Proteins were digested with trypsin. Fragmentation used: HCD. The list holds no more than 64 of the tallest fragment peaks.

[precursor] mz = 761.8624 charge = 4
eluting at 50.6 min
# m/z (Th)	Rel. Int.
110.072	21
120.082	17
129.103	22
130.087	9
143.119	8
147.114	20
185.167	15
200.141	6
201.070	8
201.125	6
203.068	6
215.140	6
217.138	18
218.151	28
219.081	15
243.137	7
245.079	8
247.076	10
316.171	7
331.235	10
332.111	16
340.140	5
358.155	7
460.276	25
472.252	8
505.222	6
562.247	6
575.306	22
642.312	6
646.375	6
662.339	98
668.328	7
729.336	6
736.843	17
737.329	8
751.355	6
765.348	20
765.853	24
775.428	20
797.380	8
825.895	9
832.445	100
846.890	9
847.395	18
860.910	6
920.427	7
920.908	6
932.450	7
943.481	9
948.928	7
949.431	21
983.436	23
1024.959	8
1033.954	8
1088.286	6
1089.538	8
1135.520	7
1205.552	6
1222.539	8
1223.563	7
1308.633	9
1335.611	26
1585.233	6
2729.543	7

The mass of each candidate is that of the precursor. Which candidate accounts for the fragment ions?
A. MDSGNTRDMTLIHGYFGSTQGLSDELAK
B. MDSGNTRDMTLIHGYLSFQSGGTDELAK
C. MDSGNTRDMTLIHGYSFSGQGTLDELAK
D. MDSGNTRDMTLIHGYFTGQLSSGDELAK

The answer is MDSGNTRDMTLIHGYFGSTQGLSDELAK, option A.

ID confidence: high
Ion assignments: immonium H (110.072), immonium F (120.082), y1-H2O (129.103), y1-NH3 (130.087), y1 (147.114), y2-H2O (200.141), y2-NH3 (201.125), internal-DS (203.068), internal-TL (215.140), y2 (218.151), a2 (219.081), internal-EL (243.137), internal-DE (245.079), b2 (247.076), y3 (331.235), internal-SDE (332.111), internal-HGY (358.155), y4 (460.276), internal-HGYF (505.222), y5 (575.306), y6 (662.339), y13-NH3(2+) (668.328), b13(2+) (736.843), b14(2+) (765.348), b14(2+) M+1 (765.853), y7 (775.428), y8 (832.445), b15(2+) (846.890), b15(2+) M+1 (847.395), b16(2+) (920.427), y9-NH3 (943.481), b17(2+) (948.928), b18-H2O(2+) (983.436), b19-H2O(2+) (1033.954), b21(2+) (1135.520), b11 (1222.539), b12 (1335.611)